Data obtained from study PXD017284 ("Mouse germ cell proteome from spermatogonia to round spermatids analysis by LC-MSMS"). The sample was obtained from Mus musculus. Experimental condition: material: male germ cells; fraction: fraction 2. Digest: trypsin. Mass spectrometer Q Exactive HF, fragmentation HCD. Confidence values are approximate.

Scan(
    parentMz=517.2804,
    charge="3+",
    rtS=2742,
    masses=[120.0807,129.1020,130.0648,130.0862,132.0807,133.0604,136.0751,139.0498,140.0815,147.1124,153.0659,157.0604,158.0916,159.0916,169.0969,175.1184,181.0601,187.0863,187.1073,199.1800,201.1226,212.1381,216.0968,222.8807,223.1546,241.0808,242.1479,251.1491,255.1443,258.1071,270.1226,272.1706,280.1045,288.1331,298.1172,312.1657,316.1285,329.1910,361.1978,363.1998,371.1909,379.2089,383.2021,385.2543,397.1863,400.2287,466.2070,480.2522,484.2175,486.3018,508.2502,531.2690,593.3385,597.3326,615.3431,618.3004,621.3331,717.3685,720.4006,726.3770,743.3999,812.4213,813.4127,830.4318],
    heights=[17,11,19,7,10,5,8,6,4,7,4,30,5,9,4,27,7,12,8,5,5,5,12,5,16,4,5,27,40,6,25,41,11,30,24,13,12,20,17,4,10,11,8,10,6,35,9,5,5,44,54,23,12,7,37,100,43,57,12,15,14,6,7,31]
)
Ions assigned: 158.09 (y1-17), 169.10 (VS-18 internal), 175.12 (y1), 187.11 (VS internal), 216.10 (SQ internal), 223.15 (a2), 242.15 (LQ internal), 251.15 (b2), 255.14 (y2-17), 258.11 (QE internal), 272.17 (y2), 361.20 (b3-18), 363.20 (y6-18^2), 371.19 (LQE internal), 379.21 (b3), 385.25 (y3), 480.25 (a4), 486.30 (y4), 508.25 (b4), 593.34 (a5), 597.33 (y5-18), 615.34 (y5), 621.33 (b5), 720.40 (b6), 726.38 (y6-17), 743.40 (y6), 812.42 (y7-18), 813.41 (y7-17), 830.43 (y7)
ID: HLQELVSQETLPR (0.99)
Formula: C67H112N20O22
Theoretical neutral mass: 1548.8260 Da
Explained intensity: 49%
Bonds covered: 11 of 12
Source protein: Negative elongation factor B (Nelfb, Q8C4Y3)
Location: 321-333
Observed mass: 1548.819 Da
Probable second peptide in the scan: EWVSMAGPR, 2+, precursor 516.75. Ions: 316.13 (b2), 329.19 (y3), 400.23 (y4), 531.27 (y5), 618.30 (y6), 717.37 (y7)